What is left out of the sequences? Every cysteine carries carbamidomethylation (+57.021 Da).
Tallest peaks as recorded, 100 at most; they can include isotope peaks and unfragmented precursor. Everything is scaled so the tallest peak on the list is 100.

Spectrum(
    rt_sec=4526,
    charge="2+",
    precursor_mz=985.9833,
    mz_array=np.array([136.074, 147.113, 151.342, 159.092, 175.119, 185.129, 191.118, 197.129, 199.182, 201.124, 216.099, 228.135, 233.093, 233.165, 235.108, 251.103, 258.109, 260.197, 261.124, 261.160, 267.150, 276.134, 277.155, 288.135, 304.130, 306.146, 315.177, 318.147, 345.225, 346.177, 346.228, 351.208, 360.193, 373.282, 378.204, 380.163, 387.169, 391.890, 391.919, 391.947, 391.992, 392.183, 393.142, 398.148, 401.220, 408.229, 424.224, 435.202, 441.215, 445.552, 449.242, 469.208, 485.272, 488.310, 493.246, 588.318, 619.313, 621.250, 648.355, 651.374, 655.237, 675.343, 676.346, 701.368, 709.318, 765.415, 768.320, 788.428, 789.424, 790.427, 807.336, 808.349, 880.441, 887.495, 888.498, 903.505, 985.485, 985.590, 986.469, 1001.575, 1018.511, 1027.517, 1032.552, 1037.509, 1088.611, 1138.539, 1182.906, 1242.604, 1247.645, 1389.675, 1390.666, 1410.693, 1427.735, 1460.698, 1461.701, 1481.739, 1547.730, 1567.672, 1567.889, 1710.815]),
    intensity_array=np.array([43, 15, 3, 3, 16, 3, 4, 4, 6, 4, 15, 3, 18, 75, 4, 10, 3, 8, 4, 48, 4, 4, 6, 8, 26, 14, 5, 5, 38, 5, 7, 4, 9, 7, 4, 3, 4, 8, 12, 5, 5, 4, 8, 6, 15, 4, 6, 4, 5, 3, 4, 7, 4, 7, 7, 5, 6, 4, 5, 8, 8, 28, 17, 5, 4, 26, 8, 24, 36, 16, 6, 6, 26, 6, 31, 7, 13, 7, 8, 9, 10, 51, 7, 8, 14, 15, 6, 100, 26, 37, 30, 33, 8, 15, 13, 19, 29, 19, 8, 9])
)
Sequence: FLYSAFSQFDNYDLIK
Probability correct: 0.99
PTMs: none; Intensity explained: 48%; Bonds covered: 13 of 15; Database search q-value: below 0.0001; Order not fixed by the main ion series: F1-L2, S7-Q8
Identified fragments:
  1242.604 y10
  233.165 a2
  1027.517 y8
  261.160 b2
  136.074 immonium Y
  1389.675 y11
  1547.730 y13
  765.415 y6
  880.441 y7
  233.093 int. YS-H2O
  216.099 int. SQ
  147.113 y1
  1460.698 y12
  1138.539 y9-NH3
  306.146 int. SAF
  1461.701 y12 13C
  251.103 int. YS
  1710.815 y14
  393.142 int. DNY
  260.197 y2
  288.135 int. SAF-H2O
  651.374 y5
  469.208 int. YSAF
  488.310 y4
  493.246 b4-H2O
  373.282 y3
  277.155 int. LY
  424.224 b3
  392.183 int. YDL
  276.134 int. QF
  235.108 int. FS
Probably co-isolated: ILPGYSFNGTIVAGEDTESLVLSQDGIR/3 at m/z 984.51, with y1 175.119, y3 345.225, y6 675.343, y7 788.428, y8 887.495

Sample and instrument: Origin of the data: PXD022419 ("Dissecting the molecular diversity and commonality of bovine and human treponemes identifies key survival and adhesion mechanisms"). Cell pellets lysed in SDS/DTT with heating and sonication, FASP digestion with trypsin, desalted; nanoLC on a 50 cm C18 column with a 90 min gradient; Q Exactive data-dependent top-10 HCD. Experimental condition: organism: Treponema phagedenis; material: cell pellet. Digestion: trypsin. Tandem mass spectra were obtained on Q Exactive.